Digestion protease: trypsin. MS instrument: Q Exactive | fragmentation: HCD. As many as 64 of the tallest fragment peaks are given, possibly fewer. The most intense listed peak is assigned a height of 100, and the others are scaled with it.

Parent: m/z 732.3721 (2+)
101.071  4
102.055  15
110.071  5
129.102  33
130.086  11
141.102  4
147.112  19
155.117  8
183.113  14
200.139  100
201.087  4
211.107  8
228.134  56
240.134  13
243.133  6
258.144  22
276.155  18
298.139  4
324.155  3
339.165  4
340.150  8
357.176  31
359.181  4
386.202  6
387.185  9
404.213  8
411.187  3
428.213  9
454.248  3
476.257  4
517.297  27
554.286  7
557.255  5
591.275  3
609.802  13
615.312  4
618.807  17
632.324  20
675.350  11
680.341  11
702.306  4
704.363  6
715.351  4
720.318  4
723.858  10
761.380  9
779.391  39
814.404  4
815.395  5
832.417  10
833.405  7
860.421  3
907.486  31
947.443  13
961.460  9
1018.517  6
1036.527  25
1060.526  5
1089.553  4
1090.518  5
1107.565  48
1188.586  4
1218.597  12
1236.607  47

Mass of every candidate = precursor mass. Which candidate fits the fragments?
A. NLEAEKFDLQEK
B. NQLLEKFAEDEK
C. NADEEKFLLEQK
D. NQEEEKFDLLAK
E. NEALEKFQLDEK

The answer is A.

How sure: almost certain, 99%
Assigned peaks:
Imm-Q 101.071
Imm-E 102.055
y1-H2O 129.102
y1-NH3 130.086
y1 147.112
a2 200.139
internal-EA 201.087
b2-NH3 211.107
b2 228.134
internal-LE 243.133
y2-H2O 258.144
y2 276.155
b3-H2O 339.165
b3-NH3 340.150
b3 357.176
y3-H2O 386.202
y3-NH3 387.185
y3 404.213
b4-NH3 411.187
b4 428.213
y7^2 454.248
y4 517.297
y9^2 554.286
b5 557.255
y10-H2O^2 609.802
y10^2 618.807
y5 632.324
y11^2 675.350
precursor-NH3^2 723.858
y6-H2O 761.380
y6 779.391
b7-H2O 814.404
b7-NH3 815.395
b7 832.417
y7 907.486
b8 947.443
y8-H2O 1018.517
y8 1036.527
b9 1060.526
y9-H2O 1089.553
y9 1107.565
b10 1188.586
y10-H2O 1218.597
y10 1236.607